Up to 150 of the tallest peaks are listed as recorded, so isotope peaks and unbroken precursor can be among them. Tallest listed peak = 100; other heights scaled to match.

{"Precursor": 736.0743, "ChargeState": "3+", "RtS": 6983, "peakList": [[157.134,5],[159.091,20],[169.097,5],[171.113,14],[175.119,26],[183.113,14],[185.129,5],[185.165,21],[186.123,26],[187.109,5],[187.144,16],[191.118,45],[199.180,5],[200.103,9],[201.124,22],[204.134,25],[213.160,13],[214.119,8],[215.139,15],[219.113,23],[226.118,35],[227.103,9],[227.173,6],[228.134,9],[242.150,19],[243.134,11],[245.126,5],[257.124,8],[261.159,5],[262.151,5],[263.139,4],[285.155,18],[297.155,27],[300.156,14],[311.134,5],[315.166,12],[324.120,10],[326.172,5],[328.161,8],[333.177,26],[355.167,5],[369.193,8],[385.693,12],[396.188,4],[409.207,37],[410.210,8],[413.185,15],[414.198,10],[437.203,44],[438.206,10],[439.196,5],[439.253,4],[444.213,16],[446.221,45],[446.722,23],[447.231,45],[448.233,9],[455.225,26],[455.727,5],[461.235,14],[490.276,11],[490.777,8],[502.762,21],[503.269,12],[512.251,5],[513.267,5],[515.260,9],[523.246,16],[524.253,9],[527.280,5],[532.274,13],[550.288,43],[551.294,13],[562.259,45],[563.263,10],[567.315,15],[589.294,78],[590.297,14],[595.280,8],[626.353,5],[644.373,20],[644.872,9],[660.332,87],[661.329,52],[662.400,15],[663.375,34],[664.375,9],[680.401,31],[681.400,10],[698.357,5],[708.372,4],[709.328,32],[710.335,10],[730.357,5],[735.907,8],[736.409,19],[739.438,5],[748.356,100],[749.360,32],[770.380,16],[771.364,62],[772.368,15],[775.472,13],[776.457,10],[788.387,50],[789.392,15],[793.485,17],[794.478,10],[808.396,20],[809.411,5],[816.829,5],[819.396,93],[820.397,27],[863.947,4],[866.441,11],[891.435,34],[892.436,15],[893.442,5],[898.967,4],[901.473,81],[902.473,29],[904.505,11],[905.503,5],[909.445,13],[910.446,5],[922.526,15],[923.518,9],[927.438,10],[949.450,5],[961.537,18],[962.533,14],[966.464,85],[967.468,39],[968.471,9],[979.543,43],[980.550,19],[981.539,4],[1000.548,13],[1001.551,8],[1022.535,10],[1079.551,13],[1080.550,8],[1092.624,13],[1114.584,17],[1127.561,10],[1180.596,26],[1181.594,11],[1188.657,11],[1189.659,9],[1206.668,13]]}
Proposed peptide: QPDILILEGLNVLQAGAQEGK, probability 99%
Chemical formula: C97H164N26O32; Calculated monoisotopic mass: 2205.2005 Da; Precursor error: +0.3 ppm; Backbone bonds with an ion: 16 of 20; Neutral mass: 2205.201 Da
Peaks accounted for:
171.113  int(GL)
185.165  int(VL-CO)
186.123  y2-H2O
187.109  y2-NH3
199.180  int(IL-CO)
200.103  int(QA)
204.134  y2
213.160  int(VL)
214.119  int(NV)
215.139  int(LE-CO)
226.118  b2
227.173  int(IL)
228.134  int(LN)
242.150  int(LQ)
243.134  int(LE)
257.124  int(QAG)
285.155  int(GLN)
300.156  int(LEG)
315.166  y3-H2O
324.120  b3-NH3
326.172  int(PDI)
328.161  int(QAGA)
333.177  y3
385.693  y8-H2O^2
414.198  int(EGLN)
437.203  b4-NH3
438.206  b4-NH3 M+1
439.253  int(PDIL)
444.213  y4-NH3
461.235  y4
532.274  y5
550.288  b5-NH3
551.294  b5-NH3 M+1
567.315  b5
589.294  y6
590.297  y6 M+1
660.332  y7
663.375  b6-NH3
664.375  b6-NH3 M+1
680.401  b6
681.400  b6 M+1
698.357  y14-H2O^2
770.380  y8-H2O
771.364  y8-NH3
772.368  y8-NH3 M+1
775.472  b7-H2O
776.457  b7-NH3
788.387  y8
789.392  y8 M+1
793.485  b7
901.473  y9
902.473  y9 M+1
904.505  b8-H2O
905.503  b8-H2O M+1
922.526  b8
961.537  b9-H2O
962.533  b9-H2O M+1
979.543  b9
980.550  b9 M+1
1000.548  y10
1001.551  y10 M+1
1092.624  b10
1114.584  y11
1188.657  b11-H2O
1189.659  b11-H2O M+1
1206.668  b11
Likely co-fragmented peptide: AFPQAPEWVTLFASVDNASR, charge 3, m/z 736.04; its peaks: y1 175.119, b2 219.113, y2 262.151, y4 447.231, b5 515.260, y5 562.259, y6 661.329, y7 748.356, y8 819.396, b8 927.438, y9 966.464, y10 1079.551, y11 1180.596

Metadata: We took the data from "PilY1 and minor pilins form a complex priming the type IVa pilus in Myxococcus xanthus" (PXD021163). organism=Myxococcus xanthus DK 1622. Recorded for this sample: strain: DK1622 derivative. Protease used: trypsin. Instrument of acquisition: Q Exactive.